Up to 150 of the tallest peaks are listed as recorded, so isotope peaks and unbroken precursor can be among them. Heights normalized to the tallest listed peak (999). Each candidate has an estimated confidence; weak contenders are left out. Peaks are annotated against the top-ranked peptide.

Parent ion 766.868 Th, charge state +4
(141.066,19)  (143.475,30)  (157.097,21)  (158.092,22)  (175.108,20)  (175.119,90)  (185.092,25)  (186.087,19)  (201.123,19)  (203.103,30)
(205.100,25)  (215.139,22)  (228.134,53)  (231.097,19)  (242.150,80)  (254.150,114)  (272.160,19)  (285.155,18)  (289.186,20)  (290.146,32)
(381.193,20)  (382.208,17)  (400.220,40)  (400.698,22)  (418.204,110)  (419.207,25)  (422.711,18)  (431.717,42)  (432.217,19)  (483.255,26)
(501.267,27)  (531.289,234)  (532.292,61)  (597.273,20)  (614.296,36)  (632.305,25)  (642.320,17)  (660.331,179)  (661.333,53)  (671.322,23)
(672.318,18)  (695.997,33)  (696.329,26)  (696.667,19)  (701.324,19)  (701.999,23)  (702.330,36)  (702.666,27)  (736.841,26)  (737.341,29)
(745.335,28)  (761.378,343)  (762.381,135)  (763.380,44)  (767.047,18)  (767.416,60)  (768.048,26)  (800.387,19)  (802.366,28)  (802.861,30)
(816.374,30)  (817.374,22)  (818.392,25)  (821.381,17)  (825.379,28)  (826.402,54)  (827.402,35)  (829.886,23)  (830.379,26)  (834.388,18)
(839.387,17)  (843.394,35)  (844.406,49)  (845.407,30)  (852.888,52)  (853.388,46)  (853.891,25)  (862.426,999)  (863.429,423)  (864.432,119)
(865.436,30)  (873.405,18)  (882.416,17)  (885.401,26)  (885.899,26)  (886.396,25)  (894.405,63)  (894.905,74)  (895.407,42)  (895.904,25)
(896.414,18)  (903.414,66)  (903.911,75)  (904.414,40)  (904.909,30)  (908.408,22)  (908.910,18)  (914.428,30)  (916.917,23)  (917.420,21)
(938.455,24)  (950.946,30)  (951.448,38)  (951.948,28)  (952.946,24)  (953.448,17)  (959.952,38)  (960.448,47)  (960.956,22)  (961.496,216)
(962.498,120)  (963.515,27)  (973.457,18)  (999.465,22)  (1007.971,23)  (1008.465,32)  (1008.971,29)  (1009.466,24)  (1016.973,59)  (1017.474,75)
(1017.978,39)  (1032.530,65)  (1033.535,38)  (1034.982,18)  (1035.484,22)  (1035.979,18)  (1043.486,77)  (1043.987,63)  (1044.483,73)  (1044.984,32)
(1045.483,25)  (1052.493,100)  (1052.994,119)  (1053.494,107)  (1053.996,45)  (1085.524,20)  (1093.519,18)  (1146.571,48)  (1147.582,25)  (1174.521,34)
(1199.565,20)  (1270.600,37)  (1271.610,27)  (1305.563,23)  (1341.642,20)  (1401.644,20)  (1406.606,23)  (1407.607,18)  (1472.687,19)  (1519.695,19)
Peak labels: 175.119 (y1 +R), 290.146 (y2 +D), 418.204 (y3 +Q), 531.289 (y4 +L), 660.331 (y5 +E), 761.378 (y6 +T), 381.193 (y6^2), 862.426 (y7 +T), 431.717 (y7^2), 961.496 (y8 +V), 1032.530 (y9 +A), 1146.571 (y10 +N), 272.160 (b3 +GTL), 400.220 (b4 +Q), 501.267 (b5 +T), 632.305 (b6 +M), 834.388 (b8 +MA), 903.414 (b16^2), 959.952 (b17^2 +L), 1016.973 (b18^2 +N), 1052.493 (b19^2 +A), 158.092 (y1-17), 642.320 (y5-18), 422.711 (y7-18^2), 141.066 (b2-18), 254.150 (b3-18), 382.208 (b4-18), 483.255 (b5-18), 614.296 (b6-18), 745.335 (b7-18), 816.374 (b8-18), 829.886 (b15-18^2), 830.379 (b15-17^2), 894.405 (b16-18^2), 950.946 (b17-18^2), 1007.971 (b18-18^2), 1008.465 (b18-17^2), 1043.486 (b19-18^2), 1093.519 (b20-17^2), 175.108 (int. TT-28), 185.092 (int. TT-18), 186.087 (int. NA), 201.123 (int. VT), 203.103 (int. TT), 215.139 (int. TL), 228.134 (int. NI), 231.097 (int. TE), 242.150 (int. LQ), 285.155 (int. NAV), 419.207 (y3 iso1), 432.217 (y7^2 iso1), 532.292 (y4 iso1), 661.333 (y5 iso1), 762.381 (y6 iso1), 763.380 (y6 iso2), 817.374 (b8-18 iso1), 863.429 (y7 iso1), 864.432 (y7 iso2), 865.436 (y7 iso3), 894.905 (b16-18^2 iso1), 895.407 (b16-18^2 iso2), 895.904 (b16-18^2 iso3), 903.911 (b16^2 iso1), 904.414 (b16^2 iso2), 904.909 (b16^2 iso3), 951.448 (b17-18^2 iso1), 951.948 (b17-18^2 iso2), 960.448 (b17^2 iso1), 960.956 (b17^2 iso2), 962.498 (y8 iso1), 1008.971 (b18-17^2 iso1), 1009.466 (b18-17^2 iso2), 1017.474 (b18^2 iso1), 1017.978 (b18^2 iso2), 1033.535 (y9 iso1), 1043.987 (b19-18^2 iso1), 1044.483 (b19-18^2 iso2), 1044.984 (b19-18^2 iso3), 1052.994 (b19^2 iso1), 1053.494 (b19^2 iso2), 1053.996 (b19^2 iso3), 1147.582 (y10 iso1)
What it could be:
#1 GTLQTMMAENIRDNTELNAVTTELQDR - high, 90%
Matched intensity: 77%
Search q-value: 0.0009
Protein: Chromosome condensation protein dpy-27 (dpy-27, P48996)
Measured neutral mass: 3063.443 Da
Order taken from the database: G1-L3, M7-A8, E9-E16

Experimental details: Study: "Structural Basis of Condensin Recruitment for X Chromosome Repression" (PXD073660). Biological source: Caenorhabditis elegans. Recombinant proteins cross-linked with 0.5 mM BS3, cross-linked bands excised from SDS-PAGE, in-gel trypsin digest; Vanquish Neo with 50 cm µPAC Neo column, 60 min gradient; Orbitrap Ascend DDA, stepped HCD. Sample details: treatment: BS3 cross-linking; dose: 0.5 mM BS3; extract: in-gel trypsin digest of cross-linked bands. Digestion was done with trypsin. Acquired on Orbitrap Ascend.